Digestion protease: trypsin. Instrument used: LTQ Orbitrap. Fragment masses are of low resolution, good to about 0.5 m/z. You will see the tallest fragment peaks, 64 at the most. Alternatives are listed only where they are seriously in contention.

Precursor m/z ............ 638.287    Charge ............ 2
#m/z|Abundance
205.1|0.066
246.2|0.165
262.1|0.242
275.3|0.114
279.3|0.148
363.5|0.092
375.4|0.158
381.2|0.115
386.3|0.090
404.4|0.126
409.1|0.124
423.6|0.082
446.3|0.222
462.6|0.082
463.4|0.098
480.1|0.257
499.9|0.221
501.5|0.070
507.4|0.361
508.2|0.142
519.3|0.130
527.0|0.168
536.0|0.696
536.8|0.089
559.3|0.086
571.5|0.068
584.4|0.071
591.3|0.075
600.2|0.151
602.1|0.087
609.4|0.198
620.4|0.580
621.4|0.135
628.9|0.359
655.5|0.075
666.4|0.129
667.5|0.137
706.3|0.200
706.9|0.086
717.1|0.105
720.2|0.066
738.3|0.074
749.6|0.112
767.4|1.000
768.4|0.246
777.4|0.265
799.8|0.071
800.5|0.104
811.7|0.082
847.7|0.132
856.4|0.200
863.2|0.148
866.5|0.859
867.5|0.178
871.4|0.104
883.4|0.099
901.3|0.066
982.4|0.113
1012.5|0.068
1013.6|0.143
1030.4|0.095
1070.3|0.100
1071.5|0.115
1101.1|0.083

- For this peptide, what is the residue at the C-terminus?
  That is arginine (R).

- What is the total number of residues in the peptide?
  Its length is 11 residues.

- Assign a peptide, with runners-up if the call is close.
  GYDYMSIAEAR
Confidence in the match: 0.99

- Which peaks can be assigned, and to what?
  246.2: y2, 375.4: y3, 446.3: y4, 559.3: y5, 777.4: y7, 901.3: b8, 1030.4: b9, 883.4: b8-H2O, 1012.5: b9-H2O, 628.9: p-H2O++

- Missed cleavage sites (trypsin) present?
  No, none.

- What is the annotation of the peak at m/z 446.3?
  m/z: 446.3 | Ion: y4 | Description: the last 4 residues (AEAR), charge 1+

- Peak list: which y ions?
  y2, y3, y4, y5 and y7.

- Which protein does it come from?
  26S proteasome regulatory particle non-ATPase subunit12 (Os07g0435100, B9FWY1), residues 194 to 204.